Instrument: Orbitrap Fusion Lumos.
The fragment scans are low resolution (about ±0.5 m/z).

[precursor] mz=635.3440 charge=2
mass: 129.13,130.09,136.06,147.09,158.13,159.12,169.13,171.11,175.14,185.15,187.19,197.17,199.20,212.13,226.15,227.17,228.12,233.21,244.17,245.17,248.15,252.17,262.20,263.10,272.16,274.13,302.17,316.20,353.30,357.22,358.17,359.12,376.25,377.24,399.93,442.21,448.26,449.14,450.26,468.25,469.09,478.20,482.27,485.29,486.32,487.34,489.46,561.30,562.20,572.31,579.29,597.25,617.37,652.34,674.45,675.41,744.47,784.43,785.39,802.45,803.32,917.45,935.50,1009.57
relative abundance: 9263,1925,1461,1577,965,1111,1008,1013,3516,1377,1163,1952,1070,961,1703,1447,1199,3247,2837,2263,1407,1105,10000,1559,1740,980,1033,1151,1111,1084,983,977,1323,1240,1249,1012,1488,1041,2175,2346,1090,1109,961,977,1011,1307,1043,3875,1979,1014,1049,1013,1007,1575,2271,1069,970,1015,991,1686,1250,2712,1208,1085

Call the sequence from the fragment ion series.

From precursor m/z 635.3440 and charge 2+, the neutral mass comes to 1268.673 Da.

From the C-terminus, the y series, with water plus one proton (19.018) as its origin:
y1 175.14: +156.12 = R
y2 262.20: +87.06 = S
y3 377.24: +115.04 = D
y4 448.26: +71.02 = A
y5 561.30: +113.04 = L/I
y6 674.45: +113.15 = L/I
y7 802.45: +128.00 = K/Q
y8 917.45: +115.00 = D
From the final y ion to the full peptide (MH+): 352.23 = an unassigned stretch

b ladder as read from the N-terminus, with a proton (1.007) as the base:
b ion 353.30: +352.29 = an unassigned stretch
b ion 468.25: +114.95 = D

Reading, N- to C-terminus: (352.29 Da)D(K/Q)LLADSR (unresolved stretches are given as masses). Any L could be I.

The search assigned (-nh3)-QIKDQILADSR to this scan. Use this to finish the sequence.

352.29 Da is (-nh3)-QIK, whose residues add up to 352.211.
Its calculated mass is 1268.672 Da, and the precursor gives 1268.673.

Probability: 99%
Fragment matches:
158.13 → y1-NH3
175.14 → y1
197.17 → a2
244.17 → y2-H2O
262.20 → y2
353.30 → b3
377.24 → y3
448.26 → y4
450.26 → b4-H2O
468.25 → b4
561.30 → y5
579.29 → b5-NH3
674.45 → y6
675.41 → y6+i
784.43 → y7-H2O
802.45 → y7
917.45 → y8